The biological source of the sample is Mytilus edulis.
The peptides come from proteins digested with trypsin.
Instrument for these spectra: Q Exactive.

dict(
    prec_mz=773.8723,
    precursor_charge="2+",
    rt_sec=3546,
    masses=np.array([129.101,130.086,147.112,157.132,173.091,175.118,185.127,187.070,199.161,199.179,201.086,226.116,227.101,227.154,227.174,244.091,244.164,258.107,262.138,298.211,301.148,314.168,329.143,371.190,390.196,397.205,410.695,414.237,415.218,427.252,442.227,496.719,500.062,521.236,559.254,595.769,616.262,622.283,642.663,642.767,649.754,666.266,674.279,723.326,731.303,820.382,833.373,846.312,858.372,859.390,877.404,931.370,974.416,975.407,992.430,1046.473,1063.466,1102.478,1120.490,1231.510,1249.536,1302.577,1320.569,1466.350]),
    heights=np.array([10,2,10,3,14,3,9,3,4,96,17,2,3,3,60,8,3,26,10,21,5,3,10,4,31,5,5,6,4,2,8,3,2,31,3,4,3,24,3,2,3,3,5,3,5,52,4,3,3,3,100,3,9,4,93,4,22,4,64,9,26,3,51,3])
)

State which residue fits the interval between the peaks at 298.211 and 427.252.
The two peaks differ by 129.041; this matches glutamate (E), residue mass 129.043.

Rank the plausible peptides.
- IIAEGAN(+0.98)GPTTMGADK, probability 0.99

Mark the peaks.
129.101 -> y1-H2O, 130.086 -> y1-NH3, 147.112 -> y1, 157.132 -> IA-CO internal, 173.091 -> AE-CO internal, 185.127 -> IA internal, 187.070 -> EG internal, 199.179 -> a2, 201.086 -> AE internal, 227.174 -> b2, 244.091 -> GAN(+0.98) internal, 258.107 -> AEG internal, 262.138 -> y2, 298.211 -> b3, 314.168 -> IAE internal, 329.143 -> AEGA internal, 371.190 -> IAEG internal, 390.196 -> y4, 410.695 -> y8²⁺, 427.252 -> b4, 496.719 -> y10²⁺, 521.236 -> y5, 559.254 -> PTTMGA internal, 616.262 -> y13-H2O²⁺, 622.283 -> y6, 723.326 -> y7, 820.382 -> y8, 859.390 -> y9-H2O, 877.404 -> y9, 974.416 -> y10-H2O, 975.407 -> y10-NH3, 992.430 -> y10, 1063.466 -> y11, 1102.478 -> y12-H2O, 1120.490 -> y12, 1231.510 -> y13-H2O, 1249.536 -> y13, 1320.569 -> y14

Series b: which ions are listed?
b2, b3 and b4.

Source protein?
glutamate dehydrogenase [NAD(P)(+)] (MEDL_31120, A0A8S3SAR2), residues 398 to 413.